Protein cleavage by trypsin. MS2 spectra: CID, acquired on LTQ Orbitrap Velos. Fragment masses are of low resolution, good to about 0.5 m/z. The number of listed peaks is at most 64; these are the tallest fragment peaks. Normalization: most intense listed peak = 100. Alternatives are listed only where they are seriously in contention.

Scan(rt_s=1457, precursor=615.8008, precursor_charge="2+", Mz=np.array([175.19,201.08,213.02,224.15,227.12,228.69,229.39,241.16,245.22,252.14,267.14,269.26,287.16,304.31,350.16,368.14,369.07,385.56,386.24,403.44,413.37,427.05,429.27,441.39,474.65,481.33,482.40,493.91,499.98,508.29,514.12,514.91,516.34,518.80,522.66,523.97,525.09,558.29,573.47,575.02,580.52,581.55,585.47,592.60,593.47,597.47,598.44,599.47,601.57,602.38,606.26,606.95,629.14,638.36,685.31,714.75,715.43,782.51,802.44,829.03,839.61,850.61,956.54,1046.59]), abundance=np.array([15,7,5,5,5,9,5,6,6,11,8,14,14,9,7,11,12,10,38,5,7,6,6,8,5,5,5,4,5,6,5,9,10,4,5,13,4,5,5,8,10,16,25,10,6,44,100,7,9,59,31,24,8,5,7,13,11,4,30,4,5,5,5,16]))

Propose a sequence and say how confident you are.
ALDESLPNSER (99%)

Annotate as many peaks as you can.
175.19 is y1; 287.16 is y2-NH3; 304.31 is y2; 429.27 is b4; 514.91 is y9-H2O++; 516.34 is b5; 523.97 is y9++; 580.52 is y10++; 602.38 is y5; 606.95 is precursor-H2O++; 715.43 is y6; 802.44 is y7; 1046.59 is y9

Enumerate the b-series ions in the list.
b4 and b5.